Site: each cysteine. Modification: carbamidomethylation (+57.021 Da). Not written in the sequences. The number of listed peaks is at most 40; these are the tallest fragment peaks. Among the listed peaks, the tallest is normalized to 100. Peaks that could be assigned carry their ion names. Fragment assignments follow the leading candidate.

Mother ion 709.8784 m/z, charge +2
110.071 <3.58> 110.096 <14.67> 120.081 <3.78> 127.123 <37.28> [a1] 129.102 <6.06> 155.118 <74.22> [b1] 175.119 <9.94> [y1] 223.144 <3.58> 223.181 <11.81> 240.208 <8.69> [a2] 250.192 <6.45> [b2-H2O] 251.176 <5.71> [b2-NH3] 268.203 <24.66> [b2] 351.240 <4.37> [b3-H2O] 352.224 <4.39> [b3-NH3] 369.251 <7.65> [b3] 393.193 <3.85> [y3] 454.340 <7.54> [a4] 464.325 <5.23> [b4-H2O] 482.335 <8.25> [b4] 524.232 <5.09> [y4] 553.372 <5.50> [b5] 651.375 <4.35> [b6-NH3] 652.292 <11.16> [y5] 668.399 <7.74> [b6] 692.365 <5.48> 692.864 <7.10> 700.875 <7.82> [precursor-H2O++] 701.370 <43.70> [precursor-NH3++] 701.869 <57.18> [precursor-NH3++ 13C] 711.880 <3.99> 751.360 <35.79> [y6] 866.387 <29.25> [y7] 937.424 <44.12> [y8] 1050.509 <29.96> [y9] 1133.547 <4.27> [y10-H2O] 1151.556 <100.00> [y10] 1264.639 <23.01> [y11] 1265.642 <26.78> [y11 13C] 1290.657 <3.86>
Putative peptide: [+26.0157]-KLTLADVQMSMR (90%)
Modified residues: an acetaldehyde adduct on the N-terminus; Calculated monoisotopic mass: 1417.7421 Da; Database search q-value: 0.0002; Order not fixed by the main ion series: S10-M11

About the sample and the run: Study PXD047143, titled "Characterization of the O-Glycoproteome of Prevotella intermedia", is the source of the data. The specimen is from Prevotella intermedia ATCC 25611 = DSM 20706. The sample: strain: ATCC 25611. Proteins were cut into peptides with trypsin. Instrument: Orbitrap Fusion Lumos.